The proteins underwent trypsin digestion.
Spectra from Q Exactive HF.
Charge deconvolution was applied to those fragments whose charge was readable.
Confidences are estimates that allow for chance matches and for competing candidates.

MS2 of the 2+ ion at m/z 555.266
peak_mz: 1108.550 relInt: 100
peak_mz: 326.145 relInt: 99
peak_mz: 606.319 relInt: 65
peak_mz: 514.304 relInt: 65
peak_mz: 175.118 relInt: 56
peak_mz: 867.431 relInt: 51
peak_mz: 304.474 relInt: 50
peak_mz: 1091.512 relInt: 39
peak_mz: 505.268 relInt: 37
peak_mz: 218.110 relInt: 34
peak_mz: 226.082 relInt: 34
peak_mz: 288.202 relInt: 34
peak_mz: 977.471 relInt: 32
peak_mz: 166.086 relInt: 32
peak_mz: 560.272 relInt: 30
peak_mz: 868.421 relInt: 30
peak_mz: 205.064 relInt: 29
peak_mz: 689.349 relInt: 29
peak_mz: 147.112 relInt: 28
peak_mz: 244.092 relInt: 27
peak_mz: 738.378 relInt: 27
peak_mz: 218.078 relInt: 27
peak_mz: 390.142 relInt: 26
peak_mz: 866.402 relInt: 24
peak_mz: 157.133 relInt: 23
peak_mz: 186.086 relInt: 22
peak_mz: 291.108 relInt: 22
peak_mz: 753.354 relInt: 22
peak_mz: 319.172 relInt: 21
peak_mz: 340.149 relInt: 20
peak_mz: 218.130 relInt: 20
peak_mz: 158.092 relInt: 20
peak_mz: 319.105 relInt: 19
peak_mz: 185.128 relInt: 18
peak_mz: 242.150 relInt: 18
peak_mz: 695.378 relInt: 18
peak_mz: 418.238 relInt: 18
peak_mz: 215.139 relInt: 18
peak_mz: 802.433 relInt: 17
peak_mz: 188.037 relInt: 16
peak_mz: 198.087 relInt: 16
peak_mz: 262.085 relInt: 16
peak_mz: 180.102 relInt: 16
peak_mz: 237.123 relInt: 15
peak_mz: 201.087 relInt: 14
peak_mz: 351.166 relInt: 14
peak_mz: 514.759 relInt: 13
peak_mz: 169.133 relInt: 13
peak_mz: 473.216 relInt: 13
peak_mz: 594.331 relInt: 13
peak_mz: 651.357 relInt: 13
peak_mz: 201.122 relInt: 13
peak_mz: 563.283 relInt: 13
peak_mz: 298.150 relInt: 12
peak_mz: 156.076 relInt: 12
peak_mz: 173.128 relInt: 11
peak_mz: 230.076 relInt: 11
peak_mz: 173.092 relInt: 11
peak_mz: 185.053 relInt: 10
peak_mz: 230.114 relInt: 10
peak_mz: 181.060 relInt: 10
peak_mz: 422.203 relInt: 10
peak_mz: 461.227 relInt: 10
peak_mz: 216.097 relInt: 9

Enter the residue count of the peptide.
Peptide length = 10 residues.

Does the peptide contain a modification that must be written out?
Yes, the peptide is modified: oxidation on M4.

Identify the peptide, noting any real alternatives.
* QDIM[Oxidation]TSVSGR 0.99

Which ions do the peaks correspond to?
y1-NH3 158.092
y1 175.118
a2 216.097
b2-H2O 226.082
b2 244.092
y3 319.172
b3-NH3 340.149
y4 418.238
y5 505.268
y6 606.319
y7 753.354

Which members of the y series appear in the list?
y1, y3, y4, y5, y6 and y7.

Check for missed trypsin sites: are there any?
No missed cleavages.